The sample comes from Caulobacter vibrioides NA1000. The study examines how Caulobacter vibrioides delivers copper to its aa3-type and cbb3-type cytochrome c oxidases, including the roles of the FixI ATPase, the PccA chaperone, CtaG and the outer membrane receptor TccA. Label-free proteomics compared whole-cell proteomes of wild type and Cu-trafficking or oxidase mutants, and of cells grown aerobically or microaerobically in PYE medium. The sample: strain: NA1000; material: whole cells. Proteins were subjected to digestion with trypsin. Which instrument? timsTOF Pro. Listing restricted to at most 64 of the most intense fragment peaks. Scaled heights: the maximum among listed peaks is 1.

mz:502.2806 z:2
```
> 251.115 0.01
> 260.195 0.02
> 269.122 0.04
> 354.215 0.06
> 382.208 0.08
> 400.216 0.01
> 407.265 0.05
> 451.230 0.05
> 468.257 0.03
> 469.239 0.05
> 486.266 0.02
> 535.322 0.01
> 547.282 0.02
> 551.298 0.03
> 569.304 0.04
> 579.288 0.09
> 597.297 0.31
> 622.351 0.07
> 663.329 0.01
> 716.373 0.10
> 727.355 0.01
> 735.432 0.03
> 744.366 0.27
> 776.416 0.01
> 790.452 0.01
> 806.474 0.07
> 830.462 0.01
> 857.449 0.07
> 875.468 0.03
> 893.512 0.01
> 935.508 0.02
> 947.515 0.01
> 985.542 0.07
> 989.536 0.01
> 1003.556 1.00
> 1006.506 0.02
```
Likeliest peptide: QS[Dehydrated]AISQFLK (0.80)
Assigned peaks: {"b3-H2O": 251.115, "y2": 260.195, "b3": 269.122, "a4": 354.215, "b4": 382.208, "int. AISQ": 400.216, "y3": 407.265, "b5-H2O": 451.230, "b5": 469.239, "y4": 535.322, "a6": 569.304, "b6-H2O": 579.288, "b6": 597.297, "y5": 622.351, "a7": 716.373, "y6": 735.432, "b7": 744.366, "y7": 806.474, "b8": 857.449, "precursor": 1003.556}